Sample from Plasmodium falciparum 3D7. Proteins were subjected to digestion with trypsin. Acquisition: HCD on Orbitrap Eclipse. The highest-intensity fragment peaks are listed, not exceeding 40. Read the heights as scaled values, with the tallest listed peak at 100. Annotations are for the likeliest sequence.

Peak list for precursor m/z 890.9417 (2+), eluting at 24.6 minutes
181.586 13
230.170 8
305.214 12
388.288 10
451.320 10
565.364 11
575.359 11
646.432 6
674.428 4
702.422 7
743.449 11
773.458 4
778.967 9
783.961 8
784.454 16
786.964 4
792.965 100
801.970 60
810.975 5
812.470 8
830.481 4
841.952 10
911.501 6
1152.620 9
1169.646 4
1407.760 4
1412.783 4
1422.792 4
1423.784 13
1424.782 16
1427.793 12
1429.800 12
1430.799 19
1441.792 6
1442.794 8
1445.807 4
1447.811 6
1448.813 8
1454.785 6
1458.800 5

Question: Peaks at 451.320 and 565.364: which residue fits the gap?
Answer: A gap of 114.044 fits asparagine (N), residue mass 114.043.

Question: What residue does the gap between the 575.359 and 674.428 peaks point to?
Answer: Observed 99.069, residue mass 99.068, matched to valine (V).

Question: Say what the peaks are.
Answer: cleaved tag at 305.214 | y1 at 451.320 | y2 at 565.364 | b2 at 575.359 | a3 at 646.432 | b3 at 674.428 | y3 at 702.422 | b4-H3PO4 at 743.449 | y4 at 773.458 | prec-H3PO4²⁺ at 841.952

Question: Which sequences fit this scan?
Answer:
* (tmtpro)-NRVS(ph)S(ph)AHNK(tmtpro) | 99%